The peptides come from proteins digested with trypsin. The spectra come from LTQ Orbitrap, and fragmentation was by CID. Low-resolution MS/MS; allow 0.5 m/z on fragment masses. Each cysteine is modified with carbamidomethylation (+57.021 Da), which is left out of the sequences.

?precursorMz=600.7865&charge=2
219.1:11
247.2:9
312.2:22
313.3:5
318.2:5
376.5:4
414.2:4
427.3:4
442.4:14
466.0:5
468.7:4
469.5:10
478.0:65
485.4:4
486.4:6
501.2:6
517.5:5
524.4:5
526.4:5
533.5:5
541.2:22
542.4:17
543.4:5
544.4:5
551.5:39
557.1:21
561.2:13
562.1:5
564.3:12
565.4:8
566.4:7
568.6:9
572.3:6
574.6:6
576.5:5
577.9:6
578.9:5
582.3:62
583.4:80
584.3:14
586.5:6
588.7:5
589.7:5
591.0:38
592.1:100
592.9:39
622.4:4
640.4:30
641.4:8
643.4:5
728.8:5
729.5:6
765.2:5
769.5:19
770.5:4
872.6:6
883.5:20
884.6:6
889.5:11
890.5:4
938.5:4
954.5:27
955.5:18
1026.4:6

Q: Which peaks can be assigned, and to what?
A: 312.2 [y2 +HR]; 427.3 [y3 +D]; 541.2 [y4 +N]; 640.4 [y5 +V]; 769.5 [y6 +E]; 883.5 [y7 +N]; 442.4 [y7^2]; 954.5 [y8 +A]; 478.0 [y8^2]; 551.5 [y9^2 +F]; 247.2 [b2 +VF]; 318.2 [b3 +A]; 561.2 [b5 +NE]; 889.5 [b8 +VND]; 1026.4 [b9 +H]; 622.4 [y5-H2O]; 643.4 [b6-NH3]; 219.1 [a2]; 592.1 [prec-H2O^2]; 562.1 [b5+i]; 641.4 [y5+i]; 770.5 [y6+i]; 884.6 [y7+i]; 890.5 [b8+i]; 955.5 [y8+i]

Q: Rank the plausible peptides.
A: VFANEVNDHR (prob. 0.90)

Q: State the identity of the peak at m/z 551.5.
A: The m/z 551.5 peak is y9^2, meaning the last 9 residues (FANEVNDHR), charge 2+.

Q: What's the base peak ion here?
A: The ion at m/z 592.1 is prec-H2O^2, corresponding to the whole peptide after loss of water.